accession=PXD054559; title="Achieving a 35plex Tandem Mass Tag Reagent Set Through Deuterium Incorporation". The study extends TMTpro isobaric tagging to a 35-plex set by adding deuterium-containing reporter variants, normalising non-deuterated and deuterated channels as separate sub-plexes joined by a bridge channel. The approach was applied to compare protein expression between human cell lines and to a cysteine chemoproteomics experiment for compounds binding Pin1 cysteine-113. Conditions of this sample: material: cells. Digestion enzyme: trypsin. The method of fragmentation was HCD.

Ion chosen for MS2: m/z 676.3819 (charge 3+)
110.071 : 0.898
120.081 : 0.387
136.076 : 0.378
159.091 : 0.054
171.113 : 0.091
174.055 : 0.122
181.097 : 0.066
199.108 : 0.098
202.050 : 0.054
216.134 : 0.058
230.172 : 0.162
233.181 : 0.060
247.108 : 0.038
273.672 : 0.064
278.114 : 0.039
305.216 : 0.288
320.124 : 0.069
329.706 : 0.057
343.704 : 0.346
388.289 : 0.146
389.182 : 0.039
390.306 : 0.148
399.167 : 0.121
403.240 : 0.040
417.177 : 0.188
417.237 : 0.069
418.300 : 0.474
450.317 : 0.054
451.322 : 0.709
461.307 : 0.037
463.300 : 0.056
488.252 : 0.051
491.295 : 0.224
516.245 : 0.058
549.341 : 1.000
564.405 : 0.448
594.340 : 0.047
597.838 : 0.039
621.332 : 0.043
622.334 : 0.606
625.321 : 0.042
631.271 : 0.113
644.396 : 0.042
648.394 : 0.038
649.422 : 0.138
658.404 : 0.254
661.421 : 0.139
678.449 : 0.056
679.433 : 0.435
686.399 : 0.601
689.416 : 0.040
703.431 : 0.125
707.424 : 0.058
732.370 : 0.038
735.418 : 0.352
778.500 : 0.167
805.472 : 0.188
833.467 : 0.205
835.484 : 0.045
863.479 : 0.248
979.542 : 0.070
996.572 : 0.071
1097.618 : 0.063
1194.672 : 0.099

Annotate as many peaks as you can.
451.32	y1 +K(+304.21)
564.41	y2 +L
679.43	y3 +D
778.50	y4 +V
996.57	y5 +W(+31.99)
1097.62	y6 +T
1194.67	y7 +P
597.84	y7²⁺
418.30	b1 +(+304.21)-I
549.34	b2 +M
686.40	b3 +H
343.70	b3²⁺
833.47	b4 +F
417.24	b4²⁺
625.32	b7²⁺ +PTW(+31.99)
732.37	b9²⁺ +VD
661.42	y3-H2O
979.54	y5-NH3
390.31	a1
658.40	a3
805.47	a4
171.11	int. PT-CO
181.10	int. PT-H2O
199.11	int. PT
320.12	int. TW(+31.99)
399.17	int. PTW(+31.99)-H2O
417.18	int. PTW(+31.99)
516.25	int. PTW(+31.99)V
631.27	int. PTW(+31.99)VD
110.07	imm H
120.08	imm F
159.09	imm W
305.22	tag ion

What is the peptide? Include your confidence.
1. (+304.21)-IMHFPTW(+31.99)VDLK(+304.21) [0.90]